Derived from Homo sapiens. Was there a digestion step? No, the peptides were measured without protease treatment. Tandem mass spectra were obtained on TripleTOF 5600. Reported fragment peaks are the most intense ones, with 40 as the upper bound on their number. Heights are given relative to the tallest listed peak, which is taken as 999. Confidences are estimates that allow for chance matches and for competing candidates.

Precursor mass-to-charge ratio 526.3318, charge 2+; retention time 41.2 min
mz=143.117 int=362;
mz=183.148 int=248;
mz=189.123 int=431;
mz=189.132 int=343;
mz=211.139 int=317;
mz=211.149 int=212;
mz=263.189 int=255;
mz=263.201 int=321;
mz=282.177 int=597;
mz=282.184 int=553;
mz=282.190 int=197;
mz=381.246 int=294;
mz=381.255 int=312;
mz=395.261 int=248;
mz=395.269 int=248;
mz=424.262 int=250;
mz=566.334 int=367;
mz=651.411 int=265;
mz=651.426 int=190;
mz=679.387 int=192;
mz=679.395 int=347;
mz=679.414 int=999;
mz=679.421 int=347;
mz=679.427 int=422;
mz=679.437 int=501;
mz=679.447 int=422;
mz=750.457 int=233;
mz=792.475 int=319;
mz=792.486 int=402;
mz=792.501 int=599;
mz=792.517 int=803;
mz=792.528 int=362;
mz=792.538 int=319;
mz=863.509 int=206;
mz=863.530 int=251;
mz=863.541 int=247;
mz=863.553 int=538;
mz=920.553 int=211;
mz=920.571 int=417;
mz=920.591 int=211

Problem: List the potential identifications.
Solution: {"IPIAVGGALAGL": 0.95}

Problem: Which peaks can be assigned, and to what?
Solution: a2 (183.148), y2 (189.123), b2 (211.149), internal PIA (282.184), internal PIAV (381.246), b4 (395.269), a8 (651.426), b8 (679.414), b9 (792.501), b10 (863.530), b11 (920.553)